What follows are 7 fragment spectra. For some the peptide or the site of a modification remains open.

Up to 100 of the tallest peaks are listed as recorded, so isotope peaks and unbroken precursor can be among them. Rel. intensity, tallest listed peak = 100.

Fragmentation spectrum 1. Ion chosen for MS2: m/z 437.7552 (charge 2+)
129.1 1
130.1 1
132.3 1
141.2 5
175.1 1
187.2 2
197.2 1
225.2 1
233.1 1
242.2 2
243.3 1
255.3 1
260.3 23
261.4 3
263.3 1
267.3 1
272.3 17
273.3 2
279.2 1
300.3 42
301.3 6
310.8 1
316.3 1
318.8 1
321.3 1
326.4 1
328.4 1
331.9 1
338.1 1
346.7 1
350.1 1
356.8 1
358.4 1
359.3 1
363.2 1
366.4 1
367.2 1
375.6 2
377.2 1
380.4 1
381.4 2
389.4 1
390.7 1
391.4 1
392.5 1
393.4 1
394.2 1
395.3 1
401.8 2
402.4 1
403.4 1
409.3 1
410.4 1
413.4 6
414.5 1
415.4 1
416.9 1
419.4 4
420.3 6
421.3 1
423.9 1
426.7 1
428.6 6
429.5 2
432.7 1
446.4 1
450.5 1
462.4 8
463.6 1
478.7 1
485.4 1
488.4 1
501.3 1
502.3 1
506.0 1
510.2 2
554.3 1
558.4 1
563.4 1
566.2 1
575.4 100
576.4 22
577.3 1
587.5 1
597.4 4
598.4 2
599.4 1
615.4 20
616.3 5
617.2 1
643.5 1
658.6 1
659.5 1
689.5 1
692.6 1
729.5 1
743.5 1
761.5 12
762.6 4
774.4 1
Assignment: IWISDIK
Match confidence: 0.85
Other contenders: none
Mods: none | Bonds covered: 4 of 6 | Stretches of unproven order: S4-D5, I6-K7
Peaks accounted for:
mz,ion
260.3,y2
462.4,y4
575.4,y5
761.5,y6
381.4,y6++
300.3,b2
413.4,b3
615.4,b5
242.2,y2-H2O
597.4,b5-H2O
272.3,a2
414.5,b3 M+1
576.4,y5 M+1
598.4,b5-H2O M+1
616.3,b5 M+1
762.6,y6 M+1

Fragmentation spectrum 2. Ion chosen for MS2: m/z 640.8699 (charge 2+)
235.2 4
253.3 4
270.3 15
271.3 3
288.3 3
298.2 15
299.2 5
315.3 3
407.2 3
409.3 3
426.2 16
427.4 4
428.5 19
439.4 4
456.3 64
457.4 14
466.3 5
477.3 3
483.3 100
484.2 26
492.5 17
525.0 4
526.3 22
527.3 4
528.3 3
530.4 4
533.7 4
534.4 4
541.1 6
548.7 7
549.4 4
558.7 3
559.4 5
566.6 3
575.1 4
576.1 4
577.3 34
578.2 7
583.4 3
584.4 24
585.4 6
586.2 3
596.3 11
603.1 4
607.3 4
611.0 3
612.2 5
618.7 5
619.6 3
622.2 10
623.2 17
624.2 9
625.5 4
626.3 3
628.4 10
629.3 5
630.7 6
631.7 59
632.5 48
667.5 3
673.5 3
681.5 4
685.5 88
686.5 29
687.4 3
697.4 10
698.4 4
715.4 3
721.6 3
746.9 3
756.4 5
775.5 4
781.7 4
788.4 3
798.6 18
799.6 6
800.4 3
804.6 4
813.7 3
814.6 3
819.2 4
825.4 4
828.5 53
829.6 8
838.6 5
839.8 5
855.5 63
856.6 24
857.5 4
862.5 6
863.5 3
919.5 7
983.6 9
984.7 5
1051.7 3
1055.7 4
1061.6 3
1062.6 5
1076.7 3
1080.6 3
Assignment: LTLKKTGNSYR
Match confidence: 0.30
Other contenders: none
Peaks accounted for:
mz,ion
596.3,y5
697.4,y6
825.4,y7
456.3,b4
685.5,b6
856.6,b8
407.2,y3-H2O
439.4,b4-NH3
667.5,b6-H2O
838.6,b8-H2O
584.4,b5 or y10++
631.7,precursor-H2O++
457.4,b4 M+1
686.5,b6 M+1
698.4,y6 M+1
857.5,b8 M+1

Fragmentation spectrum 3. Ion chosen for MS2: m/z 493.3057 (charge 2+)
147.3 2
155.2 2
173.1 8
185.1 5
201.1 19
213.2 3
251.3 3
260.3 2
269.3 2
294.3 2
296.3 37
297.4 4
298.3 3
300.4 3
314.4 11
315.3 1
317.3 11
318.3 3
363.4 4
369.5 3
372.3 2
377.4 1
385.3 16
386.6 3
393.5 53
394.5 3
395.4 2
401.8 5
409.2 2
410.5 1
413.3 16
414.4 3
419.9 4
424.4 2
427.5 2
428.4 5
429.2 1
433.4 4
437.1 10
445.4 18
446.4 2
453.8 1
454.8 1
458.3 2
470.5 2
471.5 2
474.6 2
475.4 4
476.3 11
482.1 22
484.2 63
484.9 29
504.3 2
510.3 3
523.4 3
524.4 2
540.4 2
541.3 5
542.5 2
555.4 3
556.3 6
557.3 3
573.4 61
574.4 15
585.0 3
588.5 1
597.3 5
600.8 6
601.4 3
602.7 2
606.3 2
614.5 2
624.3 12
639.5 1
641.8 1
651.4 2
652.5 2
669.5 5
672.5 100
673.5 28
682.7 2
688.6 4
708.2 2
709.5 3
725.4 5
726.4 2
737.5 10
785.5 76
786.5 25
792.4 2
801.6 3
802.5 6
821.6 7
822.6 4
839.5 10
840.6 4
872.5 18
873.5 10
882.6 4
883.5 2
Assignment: IADLQGKLK
Match confidence: 0.75
Other contenders: none
Peaks accounted for:
mz,ion
445.4,y4
573.4,y5
801.6,y7
872.5,y8
437.1,y8++
185.1,b2
413.3,b4
541.3,b5
839.5,b8
555.4,y5-H2O
556.3,y5-NH3
669.5,y6-NH3
523.4,b5-H2O
821.6,b8-H2O
385.3,a4
484.2,precursor-H2O++
414.4,b4 M+1
446.4,y4 M+1
542.5,b5 M+1
557.3,y5-NH3 M+1
574.4,y5 M+1
840.6,b8 M+1
873.5,y8 M+1

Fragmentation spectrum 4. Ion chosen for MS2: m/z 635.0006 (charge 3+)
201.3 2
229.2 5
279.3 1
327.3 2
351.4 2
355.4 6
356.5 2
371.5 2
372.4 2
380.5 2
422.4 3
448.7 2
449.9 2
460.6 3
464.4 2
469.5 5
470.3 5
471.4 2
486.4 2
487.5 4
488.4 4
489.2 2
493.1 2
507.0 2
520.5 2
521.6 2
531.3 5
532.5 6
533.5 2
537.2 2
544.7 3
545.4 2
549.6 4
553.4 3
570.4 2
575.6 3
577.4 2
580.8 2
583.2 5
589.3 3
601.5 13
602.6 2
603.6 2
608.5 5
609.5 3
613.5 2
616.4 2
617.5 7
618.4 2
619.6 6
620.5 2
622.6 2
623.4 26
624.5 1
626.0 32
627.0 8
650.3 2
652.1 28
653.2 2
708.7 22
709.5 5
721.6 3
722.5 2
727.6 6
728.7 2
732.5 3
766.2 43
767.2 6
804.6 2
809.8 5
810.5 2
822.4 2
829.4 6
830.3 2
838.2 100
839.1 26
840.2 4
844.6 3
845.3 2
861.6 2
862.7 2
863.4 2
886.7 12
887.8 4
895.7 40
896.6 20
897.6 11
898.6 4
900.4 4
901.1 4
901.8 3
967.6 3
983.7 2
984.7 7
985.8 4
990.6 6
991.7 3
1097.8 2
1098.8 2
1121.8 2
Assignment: LDGSDLTLDLTNISNRR
Match confidence: 0.98
Other contenders: none
Mods: none | Bonds covered: 6 of 16 | Stretches of unproven order: G3-S4, L8-R17
Peaks accounted for:
mz,ion
601.5,y10++
652.1,y11++
708.7,y12++
766.2,y13++
838.2,y15++
895.7,y16++
229.2,b2
886.7,y16-H2O++

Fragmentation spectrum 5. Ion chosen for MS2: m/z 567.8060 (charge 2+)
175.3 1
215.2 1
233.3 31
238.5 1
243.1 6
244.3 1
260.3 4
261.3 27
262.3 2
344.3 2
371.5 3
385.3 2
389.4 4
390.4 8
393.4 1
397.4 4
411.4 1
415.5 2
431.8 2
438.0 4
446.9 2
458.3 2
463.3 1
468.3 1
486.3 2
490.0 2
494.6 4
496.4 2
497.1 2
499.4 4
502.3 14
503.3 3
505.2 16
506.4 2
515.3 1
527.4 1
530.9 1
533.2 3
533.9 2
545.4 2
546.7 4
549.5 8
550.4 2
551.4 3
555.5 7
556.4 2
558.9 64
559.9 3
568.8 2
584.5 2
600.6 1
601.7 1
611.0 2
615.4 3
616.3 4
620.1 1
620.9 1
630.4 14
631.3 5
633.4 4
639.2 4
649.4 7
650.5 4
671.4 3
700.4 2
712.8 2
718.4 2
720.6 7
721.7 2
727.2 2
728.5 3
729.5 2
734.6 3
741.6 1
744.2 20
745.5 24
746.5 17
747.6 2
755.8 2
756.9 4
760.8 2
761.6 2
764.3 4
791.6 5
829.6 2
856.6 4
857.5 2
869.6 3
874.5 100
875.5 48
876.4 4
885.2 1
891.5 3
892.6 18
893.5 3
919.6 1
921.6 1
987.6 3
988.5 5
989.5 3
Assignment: FLEDGAIEIK
Match confidence: 0.98
Other contenders: none
Mods: none | Bonds covered: 8 of 9 | Stretches of unproven order: G5-A6
Peaks accounted for:
mz,ion
260.3,y2
389.4,y3
502.3,y4
630.4,y6
745.5,y7
874.5,y8
987.6,y9
261.3,b2
390.4,b3
505.2,b4
633.4,b6
988.5,b9
555.5,y5-H2O
615.4,b6-H2O
233.3,a2
558.9,precursor-H2O++
503.3,y4 M+1
506.4,b4 M+1
631.3,y6 M+1
989.5,b9 M+1

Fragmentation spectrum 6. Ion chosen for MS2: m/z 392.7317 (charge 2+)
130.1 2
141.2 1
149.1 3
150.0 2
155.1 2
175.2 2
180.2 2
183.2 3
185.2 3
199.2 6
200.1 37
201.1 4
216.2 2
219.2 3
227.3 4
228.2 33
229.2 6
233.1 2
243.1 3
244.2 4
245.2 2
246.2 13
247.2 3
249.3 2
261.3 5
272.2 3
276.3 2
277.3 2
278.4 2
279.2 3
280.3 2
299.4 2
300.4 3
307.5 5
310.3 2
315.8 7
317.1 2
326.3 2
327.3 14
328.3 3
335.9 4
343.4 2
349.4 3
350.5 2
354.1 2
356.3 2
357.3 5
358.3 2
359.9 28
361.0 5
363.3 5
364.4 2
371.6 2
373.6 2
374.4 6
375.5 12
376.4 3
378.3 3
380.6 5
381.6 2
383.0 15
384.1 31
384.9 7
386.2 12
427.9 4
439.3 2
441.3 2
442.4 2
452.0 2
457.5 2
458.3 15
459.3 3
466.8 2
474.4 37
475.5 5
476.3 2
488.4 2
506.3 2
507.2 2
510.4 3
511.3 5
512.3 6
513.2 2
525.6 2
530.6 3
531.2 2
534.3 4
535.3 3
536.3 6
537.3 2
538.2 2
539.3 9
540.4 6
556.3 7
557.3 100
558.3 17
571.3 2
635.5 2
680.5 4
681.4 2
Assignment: NIVPDVK
Match confidence: 0.65
Other contenders: none
Peaks accounted for:
mz,ion
246.2,y2
458.3,y4
557.3,y5
228.2,b2
327.3,b3
539.3,b5
200.1,a2
384.1,precursor-H2O++
459.3,y4 M+1
558.3,y5 M+1

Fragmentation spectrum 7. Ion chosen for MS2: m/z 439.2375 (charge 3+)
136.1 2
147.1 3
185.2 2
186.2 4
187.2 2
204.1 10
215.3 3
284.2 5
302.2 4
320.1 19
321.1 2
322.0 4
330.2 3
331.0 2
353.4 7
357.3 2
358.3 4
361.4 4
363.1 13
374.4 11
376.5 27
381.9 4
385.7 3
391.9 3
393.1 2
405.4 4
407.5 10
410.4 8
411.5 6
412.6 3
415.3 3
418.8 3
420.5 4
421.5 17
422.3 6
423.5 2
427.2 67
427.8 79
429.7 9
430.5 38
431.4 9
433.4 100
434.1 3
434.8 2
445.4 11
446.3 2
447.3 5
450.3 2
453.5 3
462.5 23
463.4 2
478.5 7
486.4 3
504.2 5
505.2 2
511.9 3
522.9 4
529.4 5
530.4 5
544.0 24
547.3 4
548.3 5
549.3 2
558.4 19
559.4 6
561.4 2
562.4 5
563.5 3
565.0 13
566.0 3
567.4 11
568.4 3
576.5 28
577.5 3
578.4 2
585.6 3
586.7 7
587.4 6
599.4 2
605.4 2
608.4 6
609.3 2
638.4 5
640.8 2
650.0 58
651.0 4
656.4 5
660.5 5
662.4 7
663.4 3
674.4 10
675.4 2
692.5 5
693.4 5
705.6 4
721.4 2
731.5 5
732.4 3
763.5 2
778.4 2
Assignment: QTYATLAHSPVK
Match confidence: 0.90
Other contenders: none
Mods: none | Bonds covered: 8 of 11 | Stretches of unproven order: Q1-T2, S9-V11
Peaks accounted for:
mz,ion
147.1,y1
430.5,y4
567.4,y5
638.4,y6
320.1,y6++
376.5,y7++
427.2,y8++
462.5,y9++
544.0,y10++
363.1,y10+++
576.5,b11-H2O++
433.4,precursor-H2O+++
136.1,Imm-Y
431.4,y4 M+1
568.4,y5 M+1

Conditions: The study's record names Bathymodiolus thermophilus and Bathymodiolus azoricus. The sample: material: gill tissue. Digest: trypsin. Fragment tolerance: 0.5 m/z.